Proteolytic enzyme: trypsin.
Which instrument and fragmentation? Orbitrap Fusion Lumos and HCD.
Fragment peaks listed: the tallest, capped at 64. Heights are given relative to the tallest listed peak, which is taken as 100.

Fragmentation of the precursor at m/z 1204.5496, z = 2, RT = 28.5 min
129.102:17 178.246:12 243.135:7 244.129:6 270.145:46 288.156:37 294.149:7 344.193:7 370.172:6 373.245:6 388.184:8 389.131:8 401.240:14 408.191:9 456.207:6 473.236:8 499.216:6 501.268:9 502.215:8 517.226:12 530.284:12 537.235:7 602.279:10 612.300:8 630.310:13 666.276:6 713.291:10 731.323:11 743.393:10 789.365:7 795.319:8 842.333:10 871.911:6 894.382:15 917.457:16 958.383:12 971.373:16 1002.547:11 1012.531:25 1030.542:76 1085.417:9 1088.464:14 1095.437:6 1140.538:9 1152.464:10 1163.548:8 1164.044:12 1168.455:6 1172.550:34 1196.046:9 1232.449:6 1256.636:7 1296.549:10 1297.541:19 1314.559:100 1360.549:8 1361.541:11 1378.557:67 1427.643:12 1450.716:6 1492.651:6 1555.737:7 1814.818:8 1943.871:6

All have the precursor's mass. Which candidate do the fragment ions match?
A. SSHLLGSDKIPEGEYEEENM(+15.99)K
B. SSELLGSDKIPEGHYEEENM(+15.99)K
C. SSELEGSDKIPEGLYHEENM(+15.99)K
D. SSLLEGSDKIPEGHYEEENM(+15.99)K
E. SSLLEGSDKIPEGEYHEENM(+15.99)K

SSLLEGSDKIPEGHYEEENM(+15.99)K, candidate D. Matched b and y ions: 8 for A, 16 for B, 5 for C, 18 for D and 15 for E.

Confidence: 99%
Labelled peaks:
y1-H2O	129.10
int. LE	243.14
int. DK	244.13
b3-H2O	270.15
b3	288.16
y2	294.15
y3-CH4SO	344.19
a4	373.25
int. GSDK	388.18
int. EGSD	389.13
b4	401.24
y3	408.19
y4-CH4SO	473.24
b5	530.28
y4	537.24
y5-CH4SO	602.28
y5	666.28
int. PEGHYE	713.29
y6-CH4SO	731.32
b8	789.37
y6	795.32
b16^2+	871.91
y7-CH4SO	894.38
b9	917.46
y7	958.38
a10	1002.55
b10-H2O	1012.53
b10	1030.54
y9-CH4SO	1088.46
y8	1095.44
y9	1152.46
prec-CH4SO^2+	1172.55
prec-NH3^2+	1196.05
b12	1256.64
y11-CH4SO	1314.56
y11-H2O	1360.55
y11-NH3	1361.54
y11	1378.56
y12-CH4SO	1427.64
b14	1450.72
y13-CH4SO	1555.74
y16-CH4SO	1814.82
y17-CH4SO	1943.87